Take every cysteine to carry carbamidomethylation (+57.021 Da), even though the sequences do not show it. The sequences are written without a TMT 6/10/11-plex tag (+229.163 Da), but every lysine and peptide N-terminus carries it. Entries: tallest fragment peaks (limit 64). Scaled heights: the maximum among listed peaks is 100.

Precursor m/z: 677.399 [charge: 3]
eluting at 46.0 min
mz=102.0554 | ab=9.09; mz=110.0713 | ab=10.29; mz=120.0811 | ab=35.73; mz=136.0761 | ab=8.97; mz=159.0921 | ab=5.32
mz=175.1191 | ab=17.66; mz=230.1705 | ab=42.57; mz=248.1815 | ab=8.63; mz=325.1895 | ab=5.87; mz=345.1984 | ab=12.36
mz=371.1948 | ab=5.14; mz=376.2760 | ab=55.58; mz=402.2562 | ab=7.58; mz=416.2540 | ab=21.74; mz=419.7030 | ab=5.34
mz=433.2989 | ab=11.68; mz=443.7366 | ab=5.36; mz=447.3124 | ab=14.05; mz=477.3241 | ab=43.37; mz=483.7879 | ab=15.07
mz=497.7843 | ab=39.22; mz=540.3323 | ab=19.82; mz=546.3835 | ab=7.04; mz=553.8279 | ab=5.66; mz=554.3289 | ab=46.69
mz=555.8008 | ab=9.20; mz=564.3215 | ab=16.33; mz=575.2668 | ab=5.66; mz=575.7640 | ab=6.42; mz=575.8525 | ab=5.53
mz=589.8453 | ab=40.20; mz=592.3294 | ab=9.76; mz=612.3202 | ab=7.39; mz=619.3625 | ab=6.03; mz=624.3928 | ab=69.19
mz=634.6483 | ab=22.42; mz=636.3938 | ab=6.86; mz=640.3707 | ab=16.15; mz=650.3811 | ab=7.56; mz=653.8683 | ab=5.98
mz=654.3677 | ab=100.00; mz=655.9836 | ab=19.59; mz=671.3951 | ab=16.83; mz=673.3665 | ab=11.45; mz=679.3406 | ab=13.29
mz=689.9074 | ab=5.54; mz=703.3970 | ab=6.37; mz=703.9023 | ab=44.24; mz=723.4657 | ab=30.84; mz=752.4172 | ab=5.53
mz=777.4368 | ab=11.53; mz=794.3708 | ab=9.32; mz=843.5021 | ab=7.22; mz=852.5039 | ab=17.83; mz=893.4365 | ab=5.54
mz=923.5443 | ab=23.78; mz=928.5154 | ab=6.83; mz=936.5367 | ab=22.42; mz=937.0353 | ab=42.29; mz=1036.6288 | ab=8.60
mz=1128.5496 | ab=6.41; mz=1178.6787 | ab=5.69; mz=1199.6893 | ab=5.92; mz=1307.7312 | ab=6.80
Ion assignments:
- y1, 376.2760
- y2, 477.3241
- y3, 624.3928
- y4, 723.4657
- y5, 852.5039
- y6, 923.5443
- y7, 1036.6288
- y8, 1199.6893
- y10^2+, 843.5021
- b1, 345.1984
- b3^2+, 416.2540
- b4^2+, 497.7843
- b5^2+, 554.3289
- b6, 1178.6787
- b6^2+, 589.8453
- b7, 1307.7312
- b7^2+, 654.3677
- b8^2+, 703.9023
- b9^2+, 777.4368
- prec-18^3+, 671.3951
- imm. E, 102.0554
- imm. F, 120.0811
- imm. Y, 136.0761
- tag ion, 230.1705
Proposed sequence: DKEYLAEVFTK (firm, 99%)
Modifications: only the fixed ones
Elemental formula: C86[13C]12H155N16[15N]3O26
Bonds covered: 9 of 10
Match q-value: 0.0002
Protein: ATP synthase subunit s, mitochondrial (Dmac2l, Q5XIM4)
Organism: Rattus norvegicus
Neutral mass: 2029.175 Da
Residues the ladder does not order: K2-E3

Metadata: Sample organism: Rattus norvegicus. Sample details: material: adenohypophysis; multiplexed conditions: negative control and GnRH (gonadorelin) treated. Proteins were proteolysed with trypsin. Spectra from Q Exactive HF, fragmentation method HCD.